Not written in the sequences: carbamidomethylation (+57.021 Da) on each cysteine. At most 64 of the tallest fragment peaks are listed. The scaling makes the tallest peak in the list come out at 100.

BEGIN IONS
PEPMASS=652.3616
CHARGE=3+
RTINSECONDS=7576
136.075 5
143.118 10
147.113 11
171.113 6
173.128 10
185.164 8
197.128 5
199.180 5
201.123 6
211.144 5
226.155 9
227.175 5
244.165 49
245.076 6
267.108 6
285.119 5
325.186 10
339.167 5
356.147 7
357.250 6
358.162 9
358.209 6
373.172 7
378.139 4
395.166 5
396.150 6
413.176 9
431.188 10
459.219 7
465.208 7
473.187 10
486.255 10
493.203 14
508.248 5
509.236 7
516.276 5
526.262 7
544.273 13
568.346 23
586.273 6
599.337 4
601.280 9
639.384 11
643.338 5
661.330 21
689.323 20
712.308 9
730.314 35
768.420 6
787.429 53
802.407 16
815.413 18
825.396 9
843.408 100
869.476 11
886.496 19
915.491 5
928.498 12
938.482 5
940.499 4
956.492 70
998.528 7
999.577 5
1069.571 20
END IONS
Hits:
  KEDIDEIILVGGSTQIPK	high
Modified residues: none
Formula: C86H147N21O30
Calculated mass: 1954.0623 Da
Mass error: +0.4 ppm
Bonds covered: 10 of 17
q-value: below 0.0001
Protein: Putative heat shock protein 70 (Hsp70) (G4V910)
Protein positions: 349-366
Protein's organism: Schistosoma mansoni
Residues the ladder does not order: K1-D3, E6-I7, G11-Q15
Fragment ions: 147.11 y1; 199.18 internal II-CO; 211.14 internal IP; 226.16 y2-H2O; 227.18 internal II; 244.17 y2; 245.08 internal ED; 356.15 b3-NH3; 357.25 y3; 358.16 internal EDI; 373.17 b3; 473.19 internal EDID; 486.26 b4; 568.35 y5-H2O; 601.28 b5; 712.31 b6-H2O; 787.43 y8; 815.41 a7; 825.40 b7-H2O; 843.41 b7; 869.48 y9-NH3; 886.50 y9; 928.50 a8; 938.48 b8-H2O; 956.49 b8; 999.58 y10; 1069.57 b9

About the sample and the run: In terms of species, the sample is from Schistosoma mansoni. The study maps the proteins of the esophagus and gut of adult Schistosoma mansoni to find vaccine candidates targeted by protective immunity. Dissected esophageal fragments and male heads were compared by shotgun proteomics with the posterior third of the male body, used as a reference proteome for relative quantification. Conditions of this sample: material: male head; time: adult, 45 days after mouse infection; sex: male. The peptides result from digestion with trypsin.